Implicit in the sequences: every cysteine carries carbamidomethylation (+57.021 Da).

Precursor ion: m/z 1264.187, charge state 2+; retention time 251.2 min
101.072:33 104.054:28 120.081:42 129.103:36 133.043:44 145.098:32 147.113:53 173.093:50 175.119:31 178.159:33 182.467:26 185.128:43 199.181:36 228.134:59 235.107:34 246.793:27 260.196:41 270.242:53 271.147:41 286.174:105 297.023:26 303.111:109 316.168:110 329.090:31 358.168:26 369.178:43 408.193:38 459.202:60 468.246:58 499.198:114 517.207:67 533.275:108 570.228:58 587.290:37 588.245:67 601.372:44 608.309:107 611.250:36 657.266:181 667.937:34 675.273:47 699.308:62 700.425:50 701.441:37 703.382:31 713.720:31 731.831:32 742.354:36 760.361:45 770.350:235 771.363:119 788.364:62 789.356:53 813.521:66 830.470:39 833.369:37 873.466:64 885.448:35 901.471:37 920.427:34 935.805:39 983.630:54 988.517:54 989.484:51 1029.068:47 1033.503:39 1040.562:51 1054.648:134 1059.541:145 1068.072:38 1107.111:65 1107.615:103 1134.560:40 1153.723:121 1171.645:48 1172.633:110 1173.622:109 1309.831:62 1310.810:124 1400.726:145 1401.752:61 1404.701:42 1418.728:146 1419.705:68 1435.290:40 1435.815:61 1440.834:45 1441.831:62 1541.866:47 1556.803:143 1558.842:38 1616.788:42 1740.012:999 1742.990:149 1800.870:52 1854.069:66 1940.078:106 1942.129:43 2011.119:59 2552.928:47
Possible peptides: {"EGVCAASLPTTMGVVAGILVQNVLK": "99%"}
Mods: only the fixed ones | Share of listed intensity explained: 41% | Bond coverage: 14 of 24 | Source protein: Ubiquitin-like modifier-activating enzyme 5 (UBA5, Q9GZZ9) | Position in protein: 247-271 | Measured neutral mass: 2526.359 Da
Assignments: 1740.01 = y17+, 770.35 = b8-H2O+, 657.27 = b7-H2O+, 1054.65 = y10+, 1153.72 = y11+, 499.20 = b5-H2O+, 303.11 = int. CAA, 588.25 = b6+, 517.21 = b5+, 813.52 = y7+, 1441.83 = y14+ iso1, 1309.83 = y13+, 788.36 = b8+, 228.13 = int. VAG, 570.23 = b6-H2O+, 983.63 = y9+, 147.11 = y1+, 700.43 = y6+, 675.27 = b7+, 760.36 = a8+, 1440.83 = y14+, 601.37 = y5+, 133.04 = immonium C(cam), 260.20 = y2+, 587.29 = int. PTTMGV, 129.10 = y1-H2O+, 101.07 = immonium Q, 104.05 = immonium M

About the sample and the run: Sampled organism(s): Homo sapiens. Protease for the digest: trypsin. For these spectra the fragmentation method was HCD.